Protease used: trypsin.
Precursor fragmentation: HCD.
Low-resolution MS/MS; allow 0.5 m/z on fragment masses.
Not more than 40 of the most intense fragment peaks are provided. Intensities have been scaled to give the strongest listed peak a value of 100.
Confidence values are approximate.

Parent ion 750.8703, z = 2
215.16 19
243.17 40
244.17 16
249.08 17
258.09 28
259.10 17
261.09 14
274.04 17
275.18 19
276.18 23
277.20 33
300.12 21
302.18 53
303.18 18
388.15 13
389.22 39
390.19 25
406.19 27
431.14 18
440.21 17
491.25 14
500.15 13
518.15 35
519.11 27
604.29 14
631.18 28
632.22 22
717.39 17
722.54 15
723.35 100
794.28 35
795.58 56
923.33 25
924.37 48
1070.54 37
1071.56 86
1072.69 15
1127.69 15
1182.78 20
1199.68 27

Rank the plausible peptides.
{"MGIEFEYLELEK": 0.99}

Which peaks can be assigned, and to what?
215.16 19 none
243.17 40 none
244.17 16 none
249.08 17 none
258.09 28 y2-H2O+
259.10 17 none
261.09 14 none
274.04 17 a3+
275.18 19 none
276.18 23 y2+
277.20 33 none
300.12 21 none
302.18 53 b3+
303.18 18 none
388.15 13 none
389.22 39 y3+
390.19 25 none
406.19 27 none
431.14 18 b4+
440.21 17 none
491.25 14 none
500.15 13 y4-H2O+
518.15 35 y4+
519.11 27 none
604.29 14 none
631.18 28 y5+
632.22 22 none
717.39 17 none
722.54 15 none
723.35 100 none
794.28 35 y6+
795.58 56 none
923.33 25 y7+
924.37 48 none
1070.54 37 y8+
1071.56 86 none
1072.69 15 none
1127.69 15 none
1182.78 20 none
1199.68 27 y9+

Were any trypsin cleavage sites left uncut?
Missed cleavages: none.